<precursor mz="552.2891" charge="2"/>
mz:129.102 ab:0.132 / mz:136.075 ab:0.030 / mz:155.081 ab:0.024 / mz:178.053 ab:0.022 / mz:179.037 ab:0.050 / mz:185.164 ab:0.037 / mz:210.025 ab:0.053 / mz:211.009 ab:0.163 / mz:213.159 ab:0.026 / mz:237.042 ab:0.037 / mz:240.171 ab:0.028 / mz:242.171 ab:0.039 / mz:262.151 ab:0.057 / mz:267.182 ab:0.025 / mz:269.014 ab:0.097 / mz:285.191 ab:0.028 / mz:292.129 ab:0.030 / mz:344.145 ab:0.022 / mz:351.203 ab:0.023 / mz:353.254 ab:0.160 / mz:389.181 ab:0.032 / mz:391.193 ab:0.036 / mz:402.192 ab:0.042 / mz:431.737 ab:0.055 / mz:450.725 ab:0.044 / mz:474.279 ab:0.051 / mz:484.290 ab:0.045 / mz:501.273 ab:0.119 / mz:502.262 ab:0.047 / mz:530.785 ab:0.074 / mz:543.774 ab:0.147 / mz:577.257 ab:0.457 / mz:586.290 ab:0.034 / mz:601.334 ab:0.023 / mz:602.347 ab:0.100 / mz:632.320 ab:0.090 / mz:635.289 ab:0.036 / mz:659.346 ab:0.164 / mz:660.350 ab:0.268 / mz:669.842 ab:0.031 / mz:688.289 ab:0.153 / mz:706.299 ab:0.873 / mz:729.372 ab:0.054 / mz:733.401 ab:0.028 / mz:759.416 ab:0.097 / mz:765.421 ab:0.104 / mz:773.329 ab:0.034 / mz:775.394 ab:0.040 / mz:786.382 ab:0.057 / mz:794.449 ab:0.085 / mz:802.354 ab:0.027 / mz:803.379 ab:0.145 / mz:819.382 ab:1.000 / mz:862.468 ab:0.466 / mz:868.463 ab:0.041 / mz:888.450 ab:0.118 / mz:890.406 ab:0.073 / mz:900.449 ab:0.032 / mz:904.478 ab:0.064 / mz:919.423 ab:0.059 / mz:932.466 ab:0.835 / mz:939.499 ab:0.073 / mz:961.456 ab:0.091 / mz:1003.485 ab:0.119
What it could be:
  (carb)-KLLEGEESR	90%
Formula: C45H78N14O18 | Monoisotopic mass: 1102.5619 Da | Intensity explained: 48% | Bonds covered: 6 of 8 | Measured neutral mass: 1102.564 Da
Annotated peaks: 262.15 y_2 | 267.18 b_2-18 | 285.19 b_2 | 391.19 y_3 | 543.77 prec-17(2+) | 577.26 y_5 | 688.29 y_6-18 | 706.30 y_6 | 802.35 y_7-17 | 819.38 y_7 | 932.47 y_8

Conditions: The sample was prepared from Homo sapiens. The sample: material: synovial tissue biopsy; clinical group: rheumatoid arthritis, myeloid pathotype; treatment: none (treatment-naive); extract: total proteome. The digesting enzyme was trypsin. Which instrument? Q Exactive.